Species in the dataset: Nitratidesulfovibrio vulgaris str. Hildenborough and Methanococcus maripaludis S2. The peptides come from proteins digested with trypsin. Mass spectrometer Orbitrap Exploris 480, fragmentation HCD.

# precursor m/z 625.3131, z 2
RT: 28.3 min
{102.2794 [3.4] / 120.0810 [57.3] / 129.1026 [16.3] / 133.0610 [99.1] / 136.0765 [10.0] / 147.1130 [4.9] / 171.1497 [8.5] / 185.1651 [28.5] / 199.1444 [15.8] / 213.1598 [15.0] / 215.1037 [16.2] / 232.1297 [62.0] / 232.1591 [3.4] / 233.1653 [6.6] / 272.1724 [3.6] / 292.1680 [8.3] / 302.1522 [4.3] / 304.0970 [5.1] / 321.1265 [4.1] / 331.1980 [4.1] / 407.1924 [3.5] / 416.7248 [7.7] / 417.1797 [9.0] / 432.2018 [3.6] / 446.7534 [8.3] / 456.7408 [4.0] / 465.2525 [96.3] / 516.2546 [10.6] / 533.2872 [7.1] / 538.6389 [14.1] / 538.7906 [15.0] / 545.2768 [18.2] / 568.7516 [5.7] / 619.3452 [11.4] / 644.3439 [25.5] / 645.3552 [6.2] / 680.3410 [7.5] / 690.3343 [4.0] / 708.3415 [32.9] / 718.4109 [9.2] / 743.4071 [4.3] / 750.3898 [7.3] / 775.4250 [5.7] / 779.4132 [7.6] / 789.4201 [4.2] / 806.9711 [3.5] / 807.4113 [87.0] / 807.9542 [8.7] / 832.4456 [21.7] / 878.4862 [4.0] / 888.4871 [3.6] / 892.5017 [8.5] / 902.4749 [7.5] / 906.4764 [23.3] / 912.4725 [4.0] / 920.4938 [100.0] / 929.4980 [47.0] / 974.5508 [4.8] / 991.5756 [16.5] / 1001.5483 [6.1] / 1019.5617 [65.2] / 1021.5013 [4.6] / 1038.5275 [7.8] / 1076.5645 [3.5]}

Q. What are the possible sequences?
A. (+42.01)-MFPGGGKFNPR
Estimated probability: 99%

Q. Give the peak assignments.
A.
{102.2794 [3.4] n/a / 120.0810 [57.3] immonium F / 129.1026 [16.3] n/a / 133.0610 [99.1] n/a / 136.0765 [10.0] n/a / 147.1130 [4.9] n/a / 171.1497 [8.5] n/a / 185.1651 [28.5] n/a / 199.1444 [15.8] n/a / 213.1598 [15.0] n/a / 215.1037 [16.2] n/a / 232.1297 [62.0] n/a / 232.1591 [3.4] n/a / 233.1653 [6.6] n/a / 272.1724 [3.6] y2 / 292.1680 [8.3] n/a / 302.1522 [4.3] internal FPG / 304.0970 [5.1] n/a / 321.1265 [4.1] b2 / 331.1980 [4.1] y5²⁺ / 407.1924 [3.5] n/a / 416.7248 [7.7] y8²⁺ / 417.1797 [9.0] n/a / 432.2018 [3.6] n/a / 446.7534 [8.3] n/a / 456.7408 [4.0] y9-NH3²⁺ / 465.2525 [96.3] y9²⁺ / 516.2546 [10.6] y4-NH3 / 533.2872 [7.1] y4 / 538.6389 [14.1] n/a / 538.7906 [15.0] y10²⁺ / 545.2768 [18.2] n/a / 568.7516 [5.7] n/a / 619.3452 [11.4] n/a / 644.3439 [25.5] y5-NH3 / 645.3552 [6.2] n/a / 680.3410 [7.5] n/a / 690.3343 [4.0] n/a / 708.3415 [32.9] n/a / 718.4109 [9.2] y6 / 743.4071 [4.3] n/a / 750.3898 [7.3] n/a / 775.4250 [5.7] y7 / 779.4132 [7.6] n/a / 789.4201 [4.2] n/a / 806.9711 [3.5] n/a / 807.4113 [87.0] n/a / 807.9542 [8.7] n/a / 832.4456 [21.7] y8 / 878.4862 [4.0] n/a / 888.4871 [3.6] n/a / 892.5017 [8.5] n/a / 902.4749 [7.5] n/a / 906.4764 [23.3] n/a / 912.4725 [4.0] y9-NH3 / 920.4938 [100.0] n/a / 929.4980 [47.0] y9 / 974.5508 [4.8] n/a / 991.5756 [16.5] n/a / 1001.5483 [6.1] n/a / 1019.5617 [65.2] n/a / 1021.5013 [4.6] n/a / 1038.5275 [7.8] n/a / 1076.5645 [3.5] y10}

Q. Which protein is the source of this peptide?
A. Nascent polypeptide-associated complex protein (nac, Q6M0I0, Methanococcus maripaludis), residues 1 to 11.

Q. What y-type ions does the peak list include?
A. y2, y4, y5, y6, y7, y8, y9 and y10.

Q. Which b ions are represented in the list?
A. b2.

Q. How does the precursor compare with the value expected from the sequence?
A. Computed m/z 625.3110, giving +3.4 ppm error.